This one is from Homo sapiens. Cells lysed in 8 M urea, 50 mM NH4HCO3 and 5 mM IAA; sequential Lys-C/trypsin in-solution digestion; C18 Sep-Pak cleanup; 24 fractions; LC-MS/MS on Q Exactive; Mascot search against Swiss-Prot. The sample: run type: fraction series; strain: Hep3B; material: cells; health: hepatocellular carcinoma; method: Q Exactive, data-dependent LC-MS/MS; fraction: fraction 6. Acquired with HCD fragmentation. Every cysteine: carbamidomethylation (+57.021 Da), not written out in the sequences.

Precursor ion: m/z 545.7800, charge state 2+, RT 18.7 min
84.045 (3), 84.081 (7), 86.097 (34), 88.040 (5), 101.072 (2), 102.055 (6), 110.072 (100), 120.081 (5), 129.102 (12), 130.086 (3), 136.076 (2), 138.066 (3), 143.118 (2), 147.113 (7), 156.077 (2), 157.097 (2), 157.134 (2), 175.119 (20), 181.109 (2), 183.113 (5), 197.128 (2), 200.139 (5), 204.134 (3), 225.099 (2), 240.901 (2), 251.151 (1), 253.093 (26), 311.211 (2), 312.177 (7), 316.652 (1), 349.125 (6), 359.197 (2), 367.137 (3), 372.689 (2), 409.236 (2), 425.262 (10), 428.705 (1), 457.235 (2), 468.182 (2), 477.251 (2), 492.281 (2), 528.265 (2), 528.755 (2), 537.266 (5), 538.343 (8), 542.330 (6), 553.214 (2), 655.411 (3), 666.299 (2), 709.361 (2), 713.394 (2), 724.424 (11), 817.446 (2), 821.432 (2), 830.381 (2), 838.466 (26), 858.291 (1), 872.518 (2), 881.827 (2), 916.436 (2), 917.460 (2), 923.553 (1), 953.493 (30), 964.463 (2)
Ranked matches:
  HDNWILHR - secure
Monoisotopic mass: 1089.5468 Da
Precursor error: -1.2 ppm
Cleavages seen: 7 of 7
Measured neutral mass: 1089.545 Da
Residues whose order the peaks leave open: none
Explained peaks:
84.045 3 ?
84.081 7 ?
86.097 34 Imm-L/I
88.040 5 Imm-D
101.072 2 ?
102.055 6 ?
110.072 100 Imm-H
120.081 5 ?
129.102 12 ?
130.086 3 ?
136.076 2 ?
138.066 3 ?
143.118 2 ?
147.113 7 ?
156.077 2 ?
157.097 2 ?
157.134 2 ?
175.119 20 y1
181.109 2 ?
183.113 5 ?
197.128 2 ?
200.139 5 ?
204.134 3 ?
225.099 2 a2
240.901 2 ?
251.151 1 int. LH
253.093 26 b2
311.211 2 ?
312.177 7 y2
316.652 1 ?
349.125 6 b3-H2O
359.197 2 ?
367.137 3 b3
372.689 2 ?
409.236 2 ?
425.262 10 y3
428.705 1 ?
457.235 2 ?
468.182 2 ?
477.251 2 y7^2+
492.281 2 ?
528.265 2 ?
528.755 2 ?
537.266 5 prec-NH3^2+
538.343 8 y4
542.330 6 ?
553.214 2 b4
655.411 3 ?
666.299 2 b5
709.361 2 ?
713.394 2 ?
724.424 11 y5
817.446 2 ?
821.432 2 ?
830.381 2 ?
838.466 26 y6
858.291 1 ?
872.518 2 ?
881.827 2 ?
916.436 2 b7
917.460 2 ?
923.553 1 ?
953.493 30 y7
964.463 2 ?